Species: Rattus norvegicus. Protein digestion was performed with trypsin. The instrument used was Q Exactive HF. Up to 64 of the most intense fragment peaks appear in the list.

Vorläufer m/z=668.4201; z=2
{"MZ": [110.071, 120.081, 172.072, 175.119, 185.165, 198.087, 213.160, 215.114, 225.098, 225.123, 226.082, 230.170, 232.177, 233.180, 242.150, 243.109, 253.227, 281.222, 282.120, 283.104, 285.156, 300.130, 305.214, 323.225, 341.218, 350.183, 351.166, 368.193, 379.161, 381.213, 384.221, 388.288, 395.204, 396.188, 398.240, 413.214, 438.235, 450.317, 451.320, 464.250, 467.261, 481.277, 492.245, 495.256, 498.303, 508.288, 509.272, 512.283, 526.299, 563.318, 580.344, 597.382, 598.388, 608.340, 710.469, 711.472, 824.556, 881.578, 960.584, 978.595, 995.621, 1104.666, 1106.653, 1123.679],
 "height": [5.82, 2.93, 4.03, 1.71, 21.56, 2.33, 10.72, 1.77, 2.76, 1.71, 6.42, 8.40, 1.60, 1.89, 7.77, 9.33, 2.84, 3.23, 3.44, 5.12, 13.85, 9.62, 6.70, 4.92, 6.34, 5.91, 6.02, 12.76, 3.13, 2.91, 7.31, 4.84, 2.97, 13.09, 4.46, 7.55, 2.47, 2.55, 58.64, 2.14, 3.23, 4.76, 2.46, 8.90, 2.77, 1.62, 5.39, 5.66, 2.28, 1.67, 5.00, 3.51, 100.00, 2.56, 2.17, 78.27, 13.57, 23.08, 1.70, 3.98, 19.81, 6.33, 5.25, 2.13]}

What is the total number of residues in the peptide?
Its length is 9 residues.

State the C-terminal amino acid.
The residue is lysine (K).

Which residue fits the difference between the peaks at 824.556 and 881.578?
The two peaks differ by 57.022; this matches glycine (G), residue mass 57.021.

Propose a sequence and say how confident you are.
VLQNGLLFK[TMTpro]
Est. probability: 95%
Not ruled out: VIQNGILFK[TMTpro] [5%]

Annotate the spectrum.
  120.08 imm F
  172.07 internal NG
  185.17 a2+
  213.16 b2+
  215.11 internal QN-CO
  242.15 internal LQ
  243.11 internal QN
  285.16 internal NGL
  300.13 internal QNG
  305.21 tag ion
  341.22 b3+
  398.24 internal NGLL
  413.21 internal LQNG
  438.24 b4-NH3+
  451.32 y1+
  495.26 b5-NH3+
  512.28 b5+
  598.39 y2+
  608.34 b6-NH3+
  711.47 y3+
  824.56 y4+
  881.58 y5+
  978.60 y6-NH3+
  995.62 y6+
  1106.65 y7-NH3+
  1123.68 y7+